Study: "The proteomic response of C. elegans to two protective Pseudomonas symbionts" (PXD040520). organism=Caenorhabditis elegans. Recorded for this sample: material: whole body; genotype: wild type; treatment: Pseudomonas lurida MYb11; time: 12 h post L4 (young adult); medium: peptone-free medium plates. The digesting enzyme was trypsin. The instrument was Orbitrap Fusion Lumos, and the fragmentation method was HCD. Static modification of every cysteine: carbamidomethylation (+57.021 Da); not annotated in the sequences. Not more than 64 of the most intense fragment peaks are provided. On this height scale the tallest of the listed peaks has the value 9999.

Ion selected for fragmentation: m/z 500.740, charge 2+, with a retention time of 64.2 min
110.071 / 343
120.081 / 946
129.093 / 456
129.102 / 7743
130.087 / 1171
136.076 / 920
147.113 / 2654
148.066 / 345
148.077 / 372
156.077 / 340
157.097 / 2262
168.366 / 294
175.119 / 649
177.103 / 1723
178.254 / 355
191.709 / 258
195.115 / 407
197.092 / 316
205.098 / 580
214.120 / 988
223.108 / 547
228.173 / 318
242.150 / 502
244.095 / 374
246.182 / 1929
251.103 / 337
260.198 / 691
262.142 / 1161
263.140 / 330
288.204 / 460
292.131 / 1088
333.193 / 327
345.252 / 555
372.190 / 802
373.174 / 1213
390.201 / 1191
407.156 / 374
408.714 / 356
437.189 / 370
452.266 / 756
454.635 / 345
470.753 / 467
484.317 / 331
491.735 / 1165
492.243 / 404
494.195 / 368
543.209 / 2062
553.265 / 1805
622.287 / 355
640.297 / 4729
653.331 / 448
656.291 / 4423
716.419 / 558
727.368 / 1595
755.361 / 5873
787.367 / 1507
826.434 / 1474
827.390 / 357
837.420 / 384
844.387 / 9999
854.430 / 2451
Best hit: GVGFSYQDK
Probability correct: 99%
Modified residues: none
Molecular formula: C45H65N11O15
Explained intensity: 59%
Backbone bonds with an ion: 7 of 8
Species: Caenorhabditis elegans
Observed mass: 999.465 Da
Annotated peaks:
mz,ion
844.387,y7
129.102,a2
640.297,y5
147.113,y1
157.097,b2
553.265,y4
177.103,int. GF-CO
787.367,y6
373.174,y3-NH3
390.201,y3
130.087,y1-NH3
491.735,prec-H2O 2+
262.142,y2
292.131,int. YQ
214.120,b3
120.081,imm. F
136.076,imm. Y
372.190,y3-H2O
205.098,int. GF
223.108,int. SY-CO
407.156,int. YQD
244.095,int. QD
494.195,int. SYQD
622.287,y5-H2O
251.103,int. SY